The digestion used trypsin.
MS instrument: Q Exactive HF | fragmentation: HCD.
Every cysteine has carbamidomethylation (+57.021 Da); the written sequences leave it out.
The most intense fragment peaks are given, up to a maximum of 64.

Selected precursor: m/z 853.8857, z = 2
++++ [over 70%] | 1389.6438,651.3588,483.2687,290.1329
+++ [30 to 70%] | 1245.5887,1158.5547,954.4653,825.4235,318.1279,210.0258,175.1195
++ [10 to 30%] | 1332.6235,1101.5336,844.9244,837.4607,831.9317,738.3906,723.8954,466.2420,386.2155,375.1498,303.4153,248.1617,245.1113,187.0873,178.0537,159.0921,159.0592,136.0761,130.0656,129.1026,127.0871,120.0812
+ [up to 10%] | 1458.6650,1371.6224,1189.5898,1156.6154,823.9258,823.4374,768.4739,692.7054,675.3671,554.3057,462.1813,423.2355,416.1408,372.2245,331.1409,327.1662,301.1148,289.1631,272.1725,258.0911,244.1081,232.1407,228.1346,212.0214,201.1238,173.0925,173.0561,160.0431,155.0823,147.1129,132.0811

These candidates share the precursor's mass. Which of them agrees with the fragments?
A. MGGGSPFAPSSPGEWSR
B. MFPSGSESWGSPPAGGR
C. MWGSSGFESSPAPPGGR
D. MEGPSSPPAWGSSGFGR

C - MWGSSGFESSPAPPGGR. Counting the matched b and y ions gives 1 for A, 4 for B, 18 for C and 3 for D.

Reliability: secure
Fragment ions:
m/z 120.0812: immonium F
m/z 127.0871: int PG-CO
m/z 155.0823: int PG
m/z 159.0921: immonium W
m/z 175.1195: y1
m/z 232.1407: y2
m/z 244.1081: int WG
m/z 289.1631: y3
m/z 290.1329: a2
m/z 318.1279: b2
m/z 331.1409: int WGS
m/z 375.1498: b3
m/z 386.2155: y4
m/z 462.1813: b4
m/z 466.2420: y5-NH3
m/z 483.2687: y5
m/z 554.3057: y6
m/z 651.3588: y7
m/z 738.3906: y8
m/z 825.4235: y9
m/z 954.4653: y10
m/z 1101.5336: y11
m/z 1158.5547: y12
m/z 1245.5887: y13
m/z 1332.6235: y14
m/z 1371.6224: y15-H2O
m/z 1389.6438: y15